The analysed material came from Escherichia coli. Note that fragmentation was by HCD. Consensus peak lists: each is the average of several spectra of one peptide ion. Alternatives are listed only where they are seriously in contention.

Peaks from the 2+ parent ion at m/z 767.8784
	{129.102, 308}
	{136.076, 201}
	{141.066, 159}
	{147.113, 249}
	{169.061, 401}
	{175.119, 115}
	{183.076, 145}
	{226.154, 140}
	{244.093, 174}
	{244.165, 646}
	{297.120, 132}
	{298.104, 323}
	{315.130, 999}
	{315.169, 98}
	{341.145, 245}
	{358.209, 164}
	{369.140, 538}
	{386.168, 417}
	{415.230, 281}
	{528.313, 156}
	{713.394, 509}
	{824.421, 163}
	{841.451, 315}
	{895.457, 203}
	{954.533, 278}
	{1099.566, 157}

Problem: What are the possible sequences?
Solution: ANEAY(+31.99)LQGQLGNPK 0.99

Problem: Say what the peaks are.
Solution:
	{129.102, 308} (y1-18)
	{136.076, 201} (imm(Y))
	{141.066, 159} (unassigned)
	{147.113, 249} (y1)
	{169.061, 401} (b2-17)
	{175.119, 115} (unassigned)
	{183.076, 145} (unassigned)
	{226.154, 140} (y2-18)
	{244.093, 174} (NE internal)
	{244.165, 646} (y2)
	{297.120, 132} (b3-18)
	{298.104, 323} (b3-17)
	{315.130, 999} (b3)
	{315.169, 98} (unassigned)
	{341.145, 245} (unassigned)
	{358.209, 164} (y3)
	{369.140, 538} (b4-17)
	{386.168, 417} (b4)
	{415.230, 281} (y4)
	{528.313, 156} (y5)
	{713.394, 509} (y7)
	{824.421, 163} (y8-17)
	{841.451, 315} (y8)
	{895.457, 203} (unassigned)
	{954.533, 278} (y9)
	{1099.566, 157} (unassigned)

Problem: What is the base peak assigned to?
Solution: It is b3 at m/z 315.130: the first 3 residues (ANE), charge 1+.

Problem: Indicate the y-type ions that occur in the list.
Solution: y1, y2, y3, y4, y5, y7, y8 and y9.

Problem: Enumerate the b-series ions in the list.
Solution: b3 and b4.